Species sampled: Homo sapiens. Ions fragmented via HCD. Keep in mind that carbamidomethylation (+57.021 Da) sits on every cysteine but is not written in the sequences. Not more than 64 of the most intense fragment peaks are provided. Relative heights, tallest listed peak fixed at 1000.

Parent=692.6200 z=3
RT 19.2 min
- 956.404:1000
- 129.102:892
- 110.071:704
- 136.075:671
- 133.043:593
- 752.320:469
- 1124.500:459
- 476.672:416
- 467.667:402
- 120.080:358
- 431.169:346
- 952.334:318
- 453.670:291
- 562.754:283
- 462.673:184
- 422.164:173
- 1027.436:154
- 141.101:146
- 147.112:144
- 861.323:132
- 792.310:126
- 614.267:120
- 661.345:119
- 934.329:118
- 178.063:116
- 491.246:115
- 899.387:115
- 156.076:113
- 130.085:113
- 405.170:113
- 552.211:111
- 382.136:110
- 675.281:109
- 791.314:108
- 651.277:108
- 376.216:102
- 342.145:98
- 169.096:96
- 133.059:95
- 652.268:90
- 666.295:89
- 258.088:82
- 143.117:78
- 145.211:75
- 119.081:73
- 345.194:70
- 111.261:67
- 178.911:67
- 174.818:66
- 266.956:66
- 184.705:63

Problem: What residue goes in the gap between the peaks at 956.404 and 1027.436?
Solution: The peaks are 71.032 apart, matching alanine (A) with residue mass 71.037.

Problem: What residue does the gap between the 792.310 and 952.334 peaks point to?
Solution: A gap of 160.024 fits cysteine (C) with carbamidomethylation, residue mass 160.031.

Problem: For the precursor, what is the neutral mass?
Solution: Mass (neutral) 2074.838 Da, computed as (m/z − 1.00728) × 3.

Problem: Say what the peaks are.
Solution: y1 at 147.112, y3 at 376.216, y4 at 491.246, y5 at 651.277, y6 at 752.320, y7 at 899.387, y8 at 956.404, y9 at 1027.436, y10 at 1124.500, y10++ at 562.754, y13++ at 791.314, b3 at 382.136, b6 at 792.310, b7 at 952.334, b7++ at 476.672, y1-H2O at 129.102, y1-NH3 at 130.085, b5-H2O at 614.267, b7-H2O at 934.329, b7-H2O++ at 467.667, PA-CO internal at 141.101, PA internal at 169.096, CP internal at 258.088, H immonium at 110.071, F immonium at 120.080, C(cam) immonium at 133.043

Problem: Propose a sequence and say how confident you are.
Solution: EDHIHCCPAGFTCDTQK [99%]